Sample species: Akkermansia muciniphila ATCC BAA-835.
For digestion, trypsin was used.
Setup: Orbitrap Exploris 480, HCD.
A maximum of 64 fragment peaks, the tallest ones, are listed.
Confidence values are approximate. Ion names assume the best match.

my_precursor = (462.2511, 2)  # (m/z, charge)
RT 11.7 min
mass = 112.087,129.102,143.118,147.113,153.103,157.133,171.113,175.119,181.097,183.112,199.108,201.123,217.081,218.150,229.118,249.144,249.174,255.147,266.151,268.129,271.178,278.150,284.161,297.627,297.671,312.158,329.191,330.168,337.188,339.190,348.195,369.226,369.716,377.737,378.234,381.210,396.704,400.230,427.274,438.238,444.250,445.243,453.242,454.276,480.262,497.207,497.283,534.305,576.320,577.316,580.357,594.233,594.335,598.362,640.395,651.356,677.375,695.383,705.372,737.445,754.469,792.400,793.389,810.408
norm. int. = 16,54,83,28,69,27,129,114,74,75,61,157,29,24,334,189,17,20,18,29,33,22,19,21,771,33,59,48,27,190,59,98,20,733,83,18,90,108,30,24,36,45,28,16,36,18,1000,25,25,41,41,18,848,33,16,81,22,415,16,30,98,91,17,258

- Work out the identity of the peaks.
  - 112.087: imm R-NH3
- 171.113: int TP-CO
- 175.119: y_1
- 181.097: int TP-H2O
- 199.108: int TP
- 201.123: a_2
- 217.081: int DT
- 229.118: b_2
- 249.144: y_5²⁺
- 255.147: y_2-NH3
- 266.151: int PPA
- 297.671: y_6²⁺
- 312.158: b_3-H2O
- 329.191: y_3
- 330.168: b_3
- 339.190: y_7-H2O²⁺
- 348.195: y_7²⁺
- 396.704: y_8-H2O²⁺
- 400.230: y_4
- 453.242: p-H2O²⁺
- 497.283: y_5
- 594.335: y_6
- 677.375: y_7-H2O
- 695.383: y_7
- 792.400: y_8-H2O
- 793.389: y_8-NH3
- 810.408: y_8

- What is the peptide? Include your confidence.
  LDTPPAGPR
Assignment confidence: very high, 99%
Competing matches: none in contention

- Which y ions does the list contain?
  y1, y3, y4, y5, y6, y7 and y8.

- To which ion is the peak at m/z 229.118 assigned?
  mz=229.118; ion=b_2; description=the first 2 residues (LD), charge 1+

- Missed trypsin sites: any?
  No missed sites.

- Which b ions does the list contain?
  b2 and b3.